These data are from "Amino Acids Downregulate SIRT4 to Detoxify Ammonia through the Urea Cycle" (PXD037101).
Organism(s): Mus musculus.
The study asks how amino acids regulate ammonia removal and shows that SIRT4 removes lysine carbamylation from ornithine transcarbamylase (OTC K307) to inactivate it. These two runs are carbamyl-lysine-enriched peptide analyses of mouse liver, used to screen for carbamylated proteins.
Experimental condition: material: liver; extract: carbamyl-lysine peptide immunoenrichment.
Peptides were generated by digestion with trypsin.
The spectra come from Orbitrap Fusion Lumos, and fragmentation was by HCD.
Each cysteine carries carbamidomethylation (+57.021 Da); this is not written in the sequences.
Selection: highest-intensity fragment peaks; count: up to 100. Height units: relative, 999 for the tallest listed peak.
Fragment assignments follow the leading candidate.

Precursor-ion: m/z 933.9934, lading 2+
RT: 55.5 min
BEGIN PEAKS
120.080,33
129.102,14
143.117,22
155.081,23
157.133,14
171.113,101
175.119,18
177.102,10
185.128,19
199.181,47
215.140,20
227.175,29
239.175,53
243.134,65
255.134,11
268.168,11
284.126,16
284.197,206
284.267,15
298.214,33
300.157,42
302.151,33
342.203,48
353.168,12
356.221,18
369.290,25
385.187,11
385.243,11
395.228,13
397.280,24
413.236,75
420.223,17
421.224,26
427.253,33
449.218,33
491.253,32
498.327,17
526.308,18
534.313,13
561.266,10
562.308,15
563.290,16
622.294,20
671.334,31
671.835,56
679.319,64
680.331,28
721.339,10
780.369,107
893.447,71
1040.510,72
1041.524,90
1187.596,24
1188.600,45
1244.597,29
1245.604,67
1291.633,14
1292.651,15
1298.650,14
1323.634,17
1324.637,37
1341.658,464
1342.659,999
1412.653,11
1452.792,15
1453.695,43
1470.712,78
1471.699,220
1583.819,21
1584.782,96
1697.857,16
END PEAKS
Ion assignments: y1 +R 175.119, y4 +SSA 420.223, y5 +A 491.253, y6 +M 622.294, y7 +G 679.319, y8 +T 780.369, y9 +L 893.447, y10 +F 1040.510, y11 +F 1187.596, y12 +G 1244.597, y13 +P 1341.658, y13^2 671.334, y14 +E 1470.712, y15 +I 1583.819, b2 +VA 171.113, b3 +I 284.197, b4 +I 397.280, y13-H2O 1323.634, y13-NH3 1324.637, y14-NH3 1453.695, a2 143.117, EPG internal 284.126, AII internal 298.214, PGF internal 302.151, IIE internal 356.221, AIIE internal 427.253, PGFF internal 449.218, Imm-F 120.080
Matches:
#1 VAIIEPGFFLTGMASSAR, probability 99%
Elemental formula: C85H135N21O24S
Backbone bonds with an ion: 14 of 17
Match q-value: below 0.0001
Precursor neutral mass: 1865.972 Da
Stretches of unproven order: V1-A2, S15-A17